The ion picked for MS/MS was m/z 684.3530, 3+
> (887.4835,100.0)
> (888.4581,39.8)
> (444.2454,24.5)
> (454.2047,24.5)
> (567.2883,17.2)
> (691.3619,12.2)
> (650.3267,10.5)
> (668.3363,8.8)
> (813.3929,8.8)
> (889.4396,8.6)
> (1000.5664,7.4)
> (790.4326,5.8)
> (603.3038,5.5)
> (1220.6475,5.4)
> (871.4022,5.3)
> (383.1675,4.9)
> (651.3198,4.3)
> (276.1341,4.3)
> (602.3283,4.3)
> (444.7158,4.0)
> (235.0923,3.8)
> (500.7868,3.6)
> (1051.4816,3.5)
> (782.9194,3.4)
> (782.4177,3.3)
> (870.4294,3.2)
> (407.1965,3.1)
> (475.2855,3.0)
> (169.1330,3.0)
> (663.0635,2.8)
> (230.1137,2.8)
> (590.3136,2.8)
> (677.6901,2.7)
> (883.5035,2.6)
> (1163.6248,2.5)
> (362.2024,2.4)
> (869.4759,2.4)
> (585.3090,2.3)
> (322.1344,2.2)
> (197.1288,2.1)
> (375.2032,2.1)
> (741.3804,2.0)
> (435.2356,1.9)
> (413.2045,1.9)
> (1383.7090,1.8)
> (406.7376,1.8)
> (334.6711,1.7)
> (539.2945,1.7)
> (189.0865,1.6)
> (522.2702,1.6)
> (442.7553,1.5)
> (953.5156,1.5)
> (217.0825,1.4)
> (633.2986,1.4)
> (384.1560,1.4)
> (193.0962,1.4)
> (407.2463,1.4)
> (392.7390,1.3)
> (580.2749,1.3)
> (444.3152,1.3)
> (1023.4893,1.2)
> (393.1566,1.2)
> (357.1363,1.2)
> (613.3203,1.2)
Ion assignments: 362.2024 y3; 475.2855 y4; 590.3136 y5; 691.3619 y6; 790.4326 y7; 887.4835 y8; 444.2454 y8(2+); 1000.5664 y9; 500.7868 y9(2+); 1163.6248 y10; 1220.6475 y11; 1383.7090 y12; 383.1675 b4; 454.2047 b5; 567.2883 b6; 668.3363 b7; 1051.4816 b10; 869.4759 y8-H2O; 435.2356 y8-H2O(2+); 650.3267 b7-H2O; 813.3929 b8-H2O; 539.2945 a6; 1023.4893 a10; 169.1330 PV-CO internal; 189.0865 TD-CO internal; 197.1288 PV internal; 217.0825 TD internal; 384.1560 YGY internal; 413.2045 PVTD internal; 613.3203 PVTDLS internal
Rank 1: [+26.0157]-AGNNAITYGYLPVTDLSQK, 0.85; else anything else, 0.15
Modified residues: an acetaldehyde adduct on the N-terminus; Theoretical neutral mass: 2050.0371 Da; Organism: Ferrimicrobium acidiphilum; Order taken from the database: A1-N4, S17-K19

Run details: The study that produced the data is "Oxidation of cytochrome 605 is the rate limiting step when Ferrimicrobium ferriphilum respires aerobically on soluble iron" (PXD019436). This one is from Ferrimicrobium acidiphilum DSM 19497. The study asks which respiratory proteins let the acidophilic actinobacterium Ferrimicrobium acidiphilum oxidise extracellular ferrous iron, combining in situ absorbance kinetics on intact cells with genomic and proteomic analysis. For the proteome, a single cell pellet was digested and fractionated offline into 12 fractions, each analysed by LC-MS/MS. Protein cleavage by trypsin. Fragmentation by HCD; spectra measured on Orbitrap Fusion.